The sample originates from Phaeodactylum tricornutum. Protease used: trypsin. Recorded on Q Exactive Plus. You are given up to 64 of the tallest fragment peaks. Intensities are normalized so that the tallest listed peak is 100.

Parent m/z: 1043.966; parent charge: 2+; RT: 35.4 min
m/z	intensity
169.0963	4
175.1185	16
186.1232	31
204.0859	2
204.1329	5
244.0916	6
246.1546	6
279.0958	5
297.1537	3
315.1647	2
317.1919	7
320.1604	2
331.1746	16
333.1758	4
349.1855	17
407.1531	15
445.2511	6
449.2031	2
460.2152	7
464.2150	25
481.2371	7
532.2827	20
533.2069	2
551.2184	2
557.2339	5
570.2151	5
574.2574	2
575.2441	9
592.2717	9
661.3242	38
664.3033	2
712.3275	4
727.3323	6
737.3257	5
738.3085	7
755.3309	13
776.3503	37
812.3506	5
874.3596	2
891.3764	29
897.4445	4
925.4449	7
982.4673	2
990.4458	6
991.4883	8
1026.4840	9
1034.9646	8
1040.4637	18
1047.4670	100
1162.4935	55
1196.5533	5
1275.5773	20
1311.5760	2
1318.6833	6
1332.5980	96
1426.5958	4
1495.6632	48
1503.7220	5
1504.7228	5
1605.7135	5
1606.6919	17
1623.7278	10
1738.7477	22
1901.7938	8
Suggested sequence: GKYDQYGLDGVDDESGAAAR
Assignment confidence: 99%
Explained intensity: 89%; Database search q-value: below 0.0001; Protein match: J domain-containing protein (PHATRDRAFT_38015, B7G4P7); Location: 70-89; Observed mass: 2085.917 Da
Peaks accounted for: 1047.4670 is y11, 1332.5980 is y14, 1162.4935 is y12, 1495.6632 is y15, 661.3242 is y7, 776.3503 is y8, 186.1232 is b2, 891.3764 is y9, 464.2150 is b4, 1738.7477 is y17, 532.2827 is y6, 1275.5773 is y13, 1040.4637 is b9, 1606.6919 is y16-NH3, 349.1855 is b3, 331.1746 is b3-H2O, 175.1185 is y1, 407.1531 is internal-YDQ, 755.3309 is b6, 1623.7278 is y16, 592.2717 is b5, 575.2441 is b5-NH3, 1034.9646 is prec-H2O^2, 1901.7938 is y18, 925.4449 is b8, 317.1919 is y3, 738.3085 is b6-NH3, 990.4458 is y10, 246.1546 is y2, 445.2511 is y5, 244.0916 is internal-DQ, 279.0958 is internal-YD, 1196.5533 is b11, 812.3506 is b7, 570.2151 is internal-YDQY, 1605.7135 is y16-H2O, 737.3257 is b6-H2O, 897.4445 is a8, 169.0963 is b2-NH3, 1426.5958 is b13, 449.2031 is internal-YGLD, 574.2574 is b5-H2O, 1311.5760 is b12